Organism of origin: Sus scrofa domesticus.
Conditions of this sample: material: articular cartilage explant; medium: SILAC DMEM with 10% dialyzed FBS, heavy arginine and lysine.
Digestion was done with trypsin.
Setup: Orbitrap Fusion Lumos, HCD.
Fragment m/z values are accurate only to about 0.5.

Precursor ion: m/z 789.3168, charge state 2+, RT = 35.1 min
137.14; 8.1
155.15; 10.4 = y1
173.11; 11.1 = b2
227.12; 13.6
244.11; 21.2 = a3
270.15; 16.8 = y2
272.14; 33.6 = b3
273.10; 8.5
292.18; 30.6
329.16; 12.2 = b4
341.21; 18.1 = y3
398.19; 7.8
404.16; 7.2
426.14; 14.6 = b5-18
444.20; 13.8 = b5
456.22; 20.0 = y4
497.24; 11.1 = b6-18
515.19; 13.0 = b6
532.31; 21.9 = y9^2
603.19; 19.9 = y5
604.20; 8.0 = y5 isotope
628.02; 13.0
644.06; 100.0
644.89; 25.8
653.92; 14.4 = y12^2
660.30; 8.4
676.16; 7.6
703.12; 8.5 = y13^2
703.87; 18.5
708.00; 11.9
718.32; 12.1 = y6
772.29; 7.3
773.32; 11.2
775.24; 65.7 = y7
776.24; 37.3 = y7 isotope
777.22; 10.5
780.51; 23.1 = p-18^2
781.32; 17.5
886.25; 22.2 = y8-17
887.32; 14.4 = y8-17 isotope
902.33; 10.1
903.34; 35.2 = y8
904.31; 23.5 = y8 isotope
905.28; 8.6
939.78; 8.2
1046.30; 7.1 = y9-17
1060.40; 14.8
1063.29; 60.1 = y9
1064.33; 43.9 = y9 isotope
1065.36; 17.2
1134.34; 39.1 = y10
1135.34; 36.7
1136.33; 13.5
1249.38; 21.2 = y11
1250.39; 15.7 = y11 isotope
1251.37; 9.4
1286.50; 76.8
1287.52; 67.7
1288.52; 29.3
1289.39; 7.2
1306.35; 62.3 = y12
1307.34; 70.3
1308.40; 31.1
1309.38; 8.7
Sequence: DGVGDAC[Carbamidomethyl]QGDFDADK[Label:13C(6)15N(2)], 99%
Molecular formula: C56[13C]6H92N16[15N]2O28S
Share of listed intensity explained: 51%
Source protein: Cartilage oligomeric matrix protein (COMP, A0A8D2BJ94)
Organism: Sus scrofa
Precursor neutral mass: 1576.619 Da
Order taken from the database: D1-G2